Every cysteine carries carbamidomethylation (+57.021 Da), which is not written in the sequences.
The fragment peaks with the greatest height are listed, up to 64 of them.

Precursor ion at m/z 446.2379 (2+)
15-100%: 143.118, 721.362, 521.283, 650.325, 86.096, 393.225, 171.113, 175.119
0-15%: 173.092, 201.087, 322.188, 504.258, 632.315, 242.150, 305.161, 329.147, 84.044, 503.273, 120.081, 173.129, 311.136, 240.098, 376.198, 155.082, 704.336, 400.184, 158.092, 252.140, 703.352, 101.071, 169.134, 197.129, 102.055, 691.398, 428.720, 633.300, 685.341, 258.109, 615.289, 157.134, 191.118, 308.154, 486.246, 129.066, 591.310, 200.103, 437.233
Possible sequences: {"GLAEQAFR": "99%"}
Modified residues: none; Formula: C39H62N12O12; Calculated monoisotopic mass: 890.4610 Da; Backbone bonds with an ion: 6 of 7; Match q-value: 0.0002
Annotated peaks:
175.119  y1
322.188  y2
393.225  y3
521.283  y4
650.325  y5
721.362  y6
171.113  b2
242.150  b3
158.092  y1-NH3
305.161  y2-NH3
376.198  y3-NH3
503.273  y4-H2O
504.258  y4-NH3
632.315  y5-H2O
633.300  y5-NH3
703.352  y6-H2O
704.336  y6-NH3
143.118  a2
437.233  p-H2O^2
173.092  AE-CO internal
200.103  QA internal
201.087  AE internal
240.098  EQ-H2O internal
258.109  EQ internal
311.136  AEQ-H2O internal
329.147  AEQ internal
400.184  AEQA internal
84.044  E-H2O immonium
86.096  L/I immonium
101.071  Q immonium
102.055  E immonium
120.081  F immonium

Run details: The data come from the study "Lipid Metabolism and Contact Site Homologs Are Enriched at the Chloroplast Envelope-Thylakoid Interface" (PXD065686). Taxon: Lathyrus oleraceus. Conditions of this sample: material: chloroplast membrane fraction; extract: sucrose gradient membrane fraction, in-gel tryptic digest. enzyme=trypsin. Mass spectrometer: Orbitrap Eclipse.